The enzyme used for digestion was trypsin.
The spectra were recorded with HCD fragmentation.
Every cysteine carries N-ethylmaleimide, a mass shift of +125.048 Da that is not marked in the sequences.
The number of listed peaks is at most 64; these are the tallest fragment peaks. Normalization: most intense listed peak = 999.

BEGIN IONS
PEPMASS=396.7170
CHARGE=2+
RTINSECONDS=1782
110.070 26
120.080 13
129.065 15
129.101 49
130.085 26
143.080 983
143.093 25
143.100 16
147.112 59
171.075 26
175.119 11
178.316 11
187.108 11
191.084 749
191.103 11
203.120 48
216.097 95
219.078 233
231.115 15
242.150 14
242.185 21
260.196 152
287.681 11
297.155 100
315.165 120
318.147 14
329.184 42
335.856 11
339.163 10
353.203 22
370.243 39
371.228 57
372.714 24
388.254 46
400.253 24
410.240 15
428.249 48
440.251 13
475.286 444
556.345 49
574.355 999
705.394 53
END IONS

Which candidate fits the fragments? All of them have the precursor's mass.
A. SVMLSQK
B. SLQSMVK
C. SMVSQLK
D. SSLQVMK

C, namely SMVSQLK. How many b and y ions match? 6 for A, 4 for B, 10 for C and 3 for D.

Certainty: 99%
Identified fragments: 574.355 [y5], 191.084 [a2], 475.286 [y4], 219.078 [b2], 260.196 [y2], 315.165 [internal VSQ], 297.155 [internal VSQ-H2O], 216.097 [internal SQ], 147.112 [y1], 371.228 [y3-NH3], 705.394 [y6], 129.101 [y1-H2O], 556.345 [y5-H2O], 203.120 [internal MV-CO], 428.249 [internal VSQL], 388.254 [y3], 329.184 [internal SQL], 370.243 [y3-H2O], 130.085 [y1-NH3], 353.203 [y6++], 242.185 [y2-H2O], 231.115 [internal MV], 318.147 [b3], 242.150 [internal QL], 187.108 [internal VS], 287.681 [y5++]